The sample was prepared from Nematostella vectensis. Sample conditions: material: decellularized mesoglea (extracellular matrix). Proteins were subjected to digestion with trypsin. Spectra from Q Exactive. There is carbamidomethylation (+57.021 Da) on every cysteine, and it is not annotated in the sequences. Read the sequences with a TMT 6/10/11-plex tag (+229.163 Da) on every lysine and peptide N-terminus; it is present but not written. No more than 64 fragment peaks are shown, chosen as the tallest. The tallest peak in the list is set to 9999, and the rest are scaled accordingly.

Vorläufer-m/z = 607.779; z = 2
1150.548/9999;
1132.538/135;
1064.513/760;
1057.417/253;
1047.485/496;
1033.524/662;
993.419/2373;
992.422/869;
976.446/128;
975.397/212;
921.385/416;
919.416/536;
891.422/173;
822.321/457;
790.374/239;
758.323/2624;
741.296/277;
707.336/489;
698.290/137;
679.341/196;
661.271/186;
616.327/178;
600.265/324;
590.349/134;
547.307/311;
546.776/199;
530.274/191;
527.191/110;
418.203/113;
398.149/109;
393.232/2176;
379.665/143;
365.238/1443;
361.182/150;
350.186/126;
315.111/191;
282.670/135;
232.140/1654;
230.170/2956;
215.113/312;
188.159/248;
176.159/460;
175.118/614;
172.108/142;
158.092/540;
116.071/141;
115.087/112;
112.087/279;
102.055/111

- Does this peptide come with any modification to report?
  Yes. To report: oxidation on M5.

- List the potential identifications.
  YPGCM[+15.9949]EGR, probability 99%

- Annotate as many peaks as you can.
  230.170 (tag ion), 758.323 (y7-CH4SO), 393.232 (b1), 232.140 (y2), 365.238 (a1), 175.118 (y1), 158.092 (y1-NH3), 919.416 (b6-CH4SO), 707.336 (b4), 822.321 (y7), 215.113 (y2-NH3), 547.307 (b3), 112.087 (immonium R-NH3), 790.374 (b5-CH4SO), 679.341 (a4), 315.111 (internal-PGC), 661.271 (y6-CH4SO), 361.182 (y3), 102.055 (immonium E)

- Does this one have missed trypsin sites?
  Missed sites: 0.

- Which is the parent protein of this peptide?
  phosphoenolpyruvate carboxykinase (GTP) (NEMVEDRAFT_v1g166171, A7S417), residues 127 to 134.

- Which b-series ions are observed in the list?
  b1, b3 and b4.

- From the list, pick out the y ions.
  y1, y2, y3 and y7.